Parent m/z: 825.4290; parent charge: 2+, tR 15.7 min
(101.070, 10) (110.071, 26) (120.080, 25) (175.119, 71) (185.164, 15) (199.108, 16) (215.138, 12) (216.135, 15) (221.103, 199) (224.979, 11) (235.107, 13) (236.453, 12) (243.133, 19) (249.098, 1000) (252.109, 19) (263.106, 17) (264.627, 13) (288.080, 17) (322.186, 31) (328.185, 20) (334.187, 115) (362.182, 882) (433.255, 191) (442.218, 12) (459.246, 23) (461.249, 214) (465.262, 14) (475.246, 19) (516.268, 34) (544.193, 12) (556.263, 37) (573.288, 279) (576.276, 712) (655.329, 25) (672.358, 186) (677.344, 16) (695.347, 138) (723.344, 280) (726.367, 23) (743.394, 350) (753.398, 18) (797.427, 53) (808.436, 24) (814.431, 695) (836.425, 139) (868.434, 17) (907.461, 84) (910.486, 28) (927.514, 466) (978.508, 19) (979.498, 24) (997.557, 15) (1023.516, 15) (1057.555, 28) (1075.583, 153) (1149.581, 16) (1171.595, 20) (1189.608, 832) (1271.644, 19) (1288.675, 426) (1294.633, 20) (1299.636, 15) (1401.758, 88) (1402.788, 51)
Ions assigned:
  175.119 y(1) +R
  322.186 y(2) +F
  459.246 y(3) +H
  516.268 y(4) +G
  573.288 y(5) +G
  672.358 y(6) +V
  743.394 y(7) +A
  814.431 y(8) +A
  927.514 y(9) +L
  1189.608 y(11) +DF
  1288.675 y(12) +V
  1401.758 y(13) +L
  249.098 b(2) +(pyro)-QH
  362.182 b(3) +L
  461.249 b(4) +V
  576.276 b(5) +D
  723.344 b(6) +F
  836.425 b(7) +L
  907.461 b(8) +A
  978.508 b(9) +A
  442.218 y(3)-NH3
  556.263 y(5)-NH3
  655.329 y(6)-NH3
  726.367 y(7)-NH3
  910.486 y(9)-NH3
  1057.555 y(10)-NH3
  1171.595 y(11)-H2O
  1271.644 y(12)-NH3
  221.103 a(2)
  334.187 a(3)
  433.255 a(4)
  695.347 a(6)
  808.436 a(7)
  252.109 int GGH
  328.185 int LVD
  101.070 Imm-Q
  110.071 Imm-H
  120.080 Imm-F
Putative IDs:
- (pyro)-QHLVDFLAAVGGHFR 99%
Mods: cyclisation to pyroglutamate on the N-terminus
Share of listed intensity explained: 93%
Bond coverage: 13 of 14

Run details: Digestion: trypsin. The measurements were made on Orbitrap Fusion Lumos.